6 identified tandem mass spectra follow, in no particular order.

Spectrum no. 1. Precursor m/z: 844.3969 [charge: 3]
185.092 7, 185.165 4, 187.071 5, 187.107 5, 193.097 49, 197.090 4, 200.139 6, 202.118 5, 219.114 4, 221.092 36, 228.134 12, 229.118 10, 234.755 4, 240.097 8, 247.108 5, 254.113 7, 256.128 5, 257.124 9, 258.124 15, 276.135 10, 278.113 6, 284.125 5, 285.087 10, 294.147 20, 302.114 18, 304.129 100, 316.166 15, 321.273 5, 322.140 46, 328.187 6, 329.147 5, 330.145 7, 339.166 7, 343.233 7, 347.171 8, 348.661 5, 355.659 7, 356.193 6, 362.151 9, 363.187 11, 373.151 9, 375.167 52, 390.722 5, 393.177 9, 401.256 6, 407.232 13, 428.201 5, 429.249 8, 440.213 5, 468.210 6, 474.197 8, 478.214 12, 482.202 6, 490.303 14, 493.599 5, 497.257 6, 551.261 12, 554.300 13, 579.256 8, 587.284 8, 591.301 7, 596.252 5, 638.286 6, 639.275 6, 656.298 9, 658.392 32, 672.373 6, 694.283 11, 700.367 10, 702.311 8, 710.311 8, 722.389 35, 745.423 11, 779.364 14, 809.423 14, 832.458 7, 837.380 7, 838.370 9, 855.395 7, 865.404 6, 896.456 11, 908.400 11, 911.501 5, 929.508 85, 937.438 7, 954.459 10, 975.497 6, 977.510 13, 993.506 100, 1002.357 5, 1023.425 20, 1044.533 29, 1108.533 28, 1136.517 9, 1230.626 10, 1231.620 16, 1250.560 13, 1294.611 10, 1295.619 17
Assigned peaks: y3 (363.187), y4 (478.214), y5 (591.301), y7 (779.364), y8 (908.400), y9 (1023.425), y10 (1136.517), y11 (1250.560), b2 (257.124), b3 (356.193), b6 (656.298), b8 (855.395), b9 (954.459), b2-NH3 (240.097), b3-NH3 (339.166), b4-NH3 (468.210), b6-H2O (638.286), b6-NH3 (639.275), b7-NH3 (710.311), b8-H2O (837.380), b8-NH3 (838.370), b9-NH3 (937.438)
Ranking:
1. QQVENGAQVIDVNLDEGMLDSEK	probable, 90%
Probable co-eluting peptide: GYTAWDPSSPAFLM[Oxidation]K (2+), giving b2 (221.092), y2 (294.147), b3 (322.140), b4 (393.177), y3 (407.232), y4 (554.300), b5 (579.256), b6 (694.283), y6 (722.389), y7 (809.423), y8 (896.456), y9 (993.506), y10 (1108.533), y11 (1294.611)

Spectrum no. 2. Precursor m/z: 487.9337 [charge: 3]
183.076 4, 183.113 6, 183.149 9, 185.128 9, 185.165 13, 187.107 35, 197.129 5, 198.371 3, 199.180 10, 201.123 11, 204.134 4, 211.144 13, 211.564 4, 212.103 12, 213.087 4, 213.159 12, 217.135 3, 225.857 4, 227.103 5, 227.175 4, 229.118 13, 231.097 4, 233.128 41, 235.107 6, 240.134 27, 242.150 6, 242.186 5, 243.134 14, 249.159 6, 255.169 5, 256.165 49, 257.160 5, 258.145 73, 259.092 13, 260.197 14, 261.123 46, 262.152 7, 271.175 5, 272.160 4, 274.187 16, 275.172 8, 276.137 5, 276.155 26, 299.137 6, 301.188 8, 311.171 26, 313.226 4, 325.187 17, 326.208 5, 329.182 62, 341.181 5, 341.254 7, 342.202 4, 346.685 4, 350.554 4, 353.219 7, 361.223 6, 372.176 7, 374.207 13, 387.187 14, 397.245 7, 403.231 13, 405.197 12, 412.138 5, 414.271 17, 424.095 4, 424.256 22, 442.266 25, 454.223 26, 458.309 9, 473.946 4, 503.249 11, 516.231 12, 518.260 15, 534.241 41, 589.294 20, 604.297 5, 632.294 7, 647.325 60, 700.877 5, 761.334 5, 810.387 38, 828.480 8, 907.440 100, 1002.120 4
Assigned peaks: y2 (276.155), y3 (405.197), y4 (534.241), y5 (647.325), y6 (810.387), y7 (907.440), y7++ (454.223), b2 (187.107), b3 (258.145), b4 (329.182), b5 (442.266), y3-H2O (387.187), y4-H2O (516.231), b3-H2O (240.134), b4-H2O (311.171), b5-H2O (424.256), a4 (301.188), a5 (414.271), int IP-CO (183.149), int AL (185.128), int LI-CO (199.180), int IP (211.144), int LI (227.175), int EE-CO (231.097), int PY-CO (233.128), int VAA (242.150), int IE (243.134), int AAL (256.165), int EE (259.092), int PY (261.123), int IEE (372.176), int IPY (374.207), int PYIE (503.249), int PYIEE (632.294), int PYIEEE (761.334)
Ranking:
1. SVAALIPYIEEEK	secure, 99%

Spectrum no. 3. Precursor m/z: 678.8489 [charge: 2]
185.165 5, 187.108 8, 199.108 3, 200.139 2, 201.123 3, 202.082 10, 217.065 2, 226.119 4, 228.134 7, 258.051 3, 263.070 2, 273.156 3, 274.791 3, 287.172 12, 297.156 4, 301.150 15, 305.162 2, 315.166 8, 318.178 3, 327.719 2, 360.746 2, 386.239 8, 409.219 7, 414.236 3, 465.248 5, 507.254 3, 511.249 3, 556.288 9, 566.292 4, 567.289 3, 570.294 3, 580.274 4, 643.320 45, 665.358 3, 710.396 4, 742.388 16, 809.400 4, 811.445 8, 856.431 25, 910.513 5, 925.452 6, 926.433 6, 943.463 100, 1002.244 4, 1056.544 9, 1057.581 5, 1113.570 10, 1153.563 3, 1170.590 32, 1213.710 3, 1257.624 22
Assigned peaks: y3 (409.219), y4 (556.288), y5 (643.320), y6 (742.388), y7 (856.431), y8 (943.463), y9 (1056.544), y10 (1113.570), y11 (1170.590), y12 (1257.624), b2 (187.108), b4 (301.150), b5 (414.236), y2-NH3 (305.162), y8-H2O (925.452), y8-NH3 (926.433), y11-NH3 (1153.563), b3-H2O (226.119), a4 (273.156), a5 (386.239), int IS (201.123), int SN (202.082), int GGI (228.134), int ISN-H2O (297.156), int ISN (315.166)
Ranking:
1. VSGGISNVSFSFR	secure, 99%

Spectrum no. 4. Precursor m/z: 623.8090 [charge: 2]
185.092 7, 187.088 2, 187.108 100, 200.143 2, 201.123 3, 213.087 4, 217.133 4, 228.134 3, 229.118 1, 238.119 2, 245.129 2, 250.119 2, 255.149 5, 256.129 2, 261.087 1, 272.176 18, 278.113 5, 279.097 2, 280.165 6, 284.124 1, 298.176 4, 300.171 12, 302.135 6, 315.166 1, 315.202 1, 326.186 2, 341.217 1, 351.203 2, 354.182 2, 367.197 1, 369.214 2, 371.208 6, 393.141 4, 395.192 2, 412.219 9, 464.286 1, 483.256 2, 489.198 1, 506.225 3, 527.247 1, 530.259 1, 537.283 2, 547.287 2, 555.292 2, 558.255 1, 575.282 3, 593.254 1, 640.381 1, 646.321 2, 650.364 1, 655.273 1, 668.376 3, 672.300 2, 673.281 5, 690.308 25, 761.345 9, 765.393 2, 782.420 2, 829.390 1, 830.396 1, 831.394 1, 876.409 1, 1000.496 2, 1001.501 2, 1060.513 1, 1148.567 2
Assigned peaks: y2 (187.108), y3 (302.135), y8 (876.409), b2 (300.171), b3 (371.208), b5 (555.292), b6 (668.376), b7 (782.420), b9 (1060.513), y3-H2O (284.124), y7-H2O (761.345), b5-H2O (537.283), b6-H2O (650.364), b7-NH3 (765.393), a2 (272.176), a6 (640.381), int PS (185.092), int SL (201.123), int DP (213.087), int LN (228.134), int APS-H2O (238.119), int NY-CO (250.119), int APS (256.129), int NY (278.113), int YD (279.097), int PSL-H2O (280.165), int PSL (298.176), int SLN (315.166), int LAPS (369.214), int NYD (393.141), int PSLN (412.219), int LNYD (506.225), int PSLNY (575.282), int PSLNYD (690.308)
Ranking:
1. WLAPSLNYDPA	secure, 99%

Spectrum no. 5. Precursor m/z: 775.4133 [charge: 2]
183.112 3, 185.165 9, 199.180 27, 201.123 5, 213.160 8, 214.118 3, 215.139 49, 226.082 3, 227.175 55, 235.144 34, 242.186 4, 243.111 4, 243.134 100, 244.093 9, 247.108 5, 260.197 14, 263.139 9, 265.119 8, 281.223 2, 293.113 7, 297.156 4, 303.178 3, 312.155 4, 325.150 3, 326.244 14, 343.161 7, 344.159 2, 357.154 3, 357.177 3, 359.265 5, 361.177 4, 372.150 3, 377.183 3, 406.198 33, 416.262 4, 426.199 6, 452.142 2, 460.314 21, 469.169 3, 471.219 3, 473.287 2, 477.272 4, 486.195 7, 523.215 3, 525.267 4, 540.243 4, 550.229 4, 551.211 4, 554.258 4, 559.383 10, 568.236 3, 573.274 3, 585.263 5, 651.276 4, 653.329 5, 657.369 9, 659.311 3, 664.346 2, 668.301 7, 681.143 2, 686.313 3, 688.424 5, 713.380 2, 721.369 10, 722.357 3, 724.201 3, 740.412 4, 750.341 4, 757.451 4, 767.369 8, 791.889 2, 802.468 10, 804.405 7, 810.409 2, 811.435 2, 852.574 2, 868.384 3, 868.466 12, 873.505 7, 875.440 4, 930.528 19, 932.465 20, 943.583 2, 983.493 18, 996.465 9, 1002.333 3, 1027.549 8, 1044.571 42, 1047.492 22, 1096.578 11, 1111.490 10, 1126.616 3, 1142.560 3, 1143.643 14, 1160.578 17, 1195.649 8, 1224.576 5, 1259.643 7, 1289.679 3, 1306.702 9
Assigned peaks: y2 (260.197), y3 (359.265), y4 (460.314), y5 (559.383), y6 (688.424), y7 (802.468), y8 (873.505), y9 (930.528), y10 (1044.571), y11 (1143.643), y12 (1306.702), b2 (243.134), b3 (406.198), y2-H2O (242.186), y10-NH3 (1027.549), y11-NH3 (1126.616), y12-NH3 (1289.679), b6-NH3 (659.311), a2 (215.139), int NGA (243.111), int NEV-H2O (325.150), int NEV (343.161), int NGAN (357.154), int GANE (372.150), int YVN (377.183)
Ranking:
1. IEYVNGANEVTVLK with an M+1 precursor	probable, 90%
Probable co-eluting peptide: ILVLDGAM[Oxidation]GTM[Oxidation]IQR (2+), giving b2 (227.175), y2 (303.178), b3 (326.244), y3 (416.262), y5 (664.346), y6 (721.369), y9 (996.465), y10 (1111.490), y11 (1224.576)

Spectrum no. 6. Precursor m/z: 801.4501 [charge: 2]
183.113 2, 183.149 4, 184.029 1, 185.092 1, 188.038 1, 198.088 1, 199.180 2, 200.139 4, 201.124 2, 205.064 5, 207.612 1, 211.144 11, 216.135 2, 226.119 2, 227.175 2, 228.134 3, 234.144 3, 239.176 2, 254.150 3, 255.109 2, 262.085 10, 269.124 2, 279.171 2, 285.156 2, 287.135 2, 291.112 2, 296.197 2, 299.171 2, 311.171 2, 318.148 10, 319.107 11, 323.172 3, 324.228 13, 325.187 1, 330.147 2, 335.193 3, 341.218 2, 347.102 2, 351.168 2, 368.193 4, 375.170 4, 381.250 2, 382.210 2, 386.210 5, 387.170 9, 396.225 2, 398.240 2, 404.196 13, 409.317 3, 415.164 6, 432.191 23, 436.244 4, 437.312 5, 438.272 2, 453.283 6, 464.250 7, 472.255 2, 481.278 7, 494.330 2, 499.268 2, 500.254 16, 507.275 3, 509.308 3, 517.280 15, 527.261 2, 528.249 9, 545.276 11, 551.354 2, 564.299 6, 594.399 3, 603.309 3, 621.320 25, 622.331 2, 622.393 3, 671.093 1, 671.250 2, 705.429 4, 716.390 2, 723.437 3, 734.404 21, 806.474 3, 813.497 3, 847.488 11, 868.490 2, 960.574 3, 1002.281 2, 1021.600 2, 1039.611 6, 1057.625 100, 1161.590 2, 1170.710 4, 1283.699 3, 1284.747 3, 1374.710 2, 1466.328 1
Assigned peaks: y2 (234.144), y3 (335.193), y4 (436.244), y5 (507.275), y6 (564.299), y7 (621.320), y8 (734.404), y9 (847.488), y10 (960.574), y11 (1057.625), y12 (1170.710), y13 (1284.747), b3 (318.148), b4 (432.191), b5 (545.276), b8 (868.490), y2-H2O (216.135), y7-H2O (603.309), y11-H2O (1039.611), b3-CH4SO (254.150), b4-CH4SO (368.193), b4-NH3 (415.164), b5-CH4SO (481.278), b5-H2O (527.261), b5-NH3 (528.249), a4 (404.196), a5 (517.280), int IP-CO (183.149), int LI-CO (199.180), int NI-CO (200.139), int GM[Oxidation] (205.064), int IP (211.144), int LI (227.175), int NI (228.134), int M[Oxidation]N (262.085), int GGAT (287.135), int IGGA (299.171), int GM[Oxidation]N (319.107), int IPL (324.228), int NIP (325.187), int IIGG (341.218), int M[Oxidation]NI (375.170), int IPLI (437.312), int NIPL (438.272), int PLIIG (494.330), int PLIIGG (551.354)
Ranking:
1. LGM[Oxidation]NIPLIIGGATTSK	secure, 99%

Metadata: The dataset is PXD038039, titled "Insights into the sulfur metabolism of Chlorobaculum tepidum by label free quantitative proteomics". The sample was prepared from Chlorobaculum tepidum TLS. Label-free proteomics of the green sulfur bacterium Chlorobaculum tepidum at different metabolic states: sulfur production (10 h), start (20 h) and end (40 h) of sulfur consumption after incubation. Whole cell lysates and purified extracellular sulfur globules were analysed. Proteins were proteolysed with trypsin. Which fragmentation method? HCD.